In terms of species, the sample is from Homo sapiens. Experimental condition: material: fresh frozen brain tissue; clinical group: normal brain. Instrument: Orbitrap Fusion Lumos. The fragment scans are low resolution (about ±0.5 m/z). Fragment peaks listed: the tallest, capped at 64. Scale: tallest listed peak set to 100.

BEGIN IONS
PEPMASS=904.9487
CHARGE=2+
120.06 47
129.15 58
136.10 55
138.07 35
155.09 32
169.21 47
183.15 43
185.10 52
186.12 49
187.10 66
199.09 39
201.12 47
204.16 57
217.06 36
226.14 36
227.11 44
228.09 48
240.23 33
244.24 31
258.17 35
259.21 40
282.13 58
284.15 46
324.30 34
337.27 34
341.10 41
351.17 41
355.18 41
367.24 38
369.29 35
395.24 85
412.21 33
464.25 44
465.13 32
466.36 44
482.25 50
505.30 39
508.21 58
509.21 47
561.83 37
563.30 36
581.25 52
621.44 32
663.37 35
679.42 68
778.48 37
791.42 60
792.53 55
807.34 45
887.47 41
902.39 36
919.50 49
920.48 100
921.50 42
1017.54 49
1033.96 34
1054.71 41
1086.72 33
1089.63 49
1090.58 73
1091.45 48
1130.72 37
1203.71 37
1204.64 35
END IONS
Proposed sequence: S(ph)DPSIVLLLQC(cam)DIQK - probable or SDPS(ph)IVLLLQC(cam)DIQK - outside chance
Modifications: phosphorylation on S1 and carbamidomethylation on C11 | Precursor mass error: +2.1 ppm | Share of listed intensity explained: 19% | Protein match: Visinin-like protein 1 (VSNL1, P62760) | Taxon: Homo sapiens | Neutral mass: 1807.883 Da | Residues whose order the peaks leave open: S1-V6, C11-K15
Fragment annotation, taking the likeliest candidate: y5 = 663.37 | y6 = 791.42 | y8 = 1017.54 | y9 = 1130.72 | b6 = 679.42 | y1-H2O = 129.15 | b2-H3PO4 = 185.10 | b3-H3PO4 = 282.13 | b4-H3PO4 = 369.29 | b5-H3PO4 = 482.25 | b6-H3PO4 = 581.25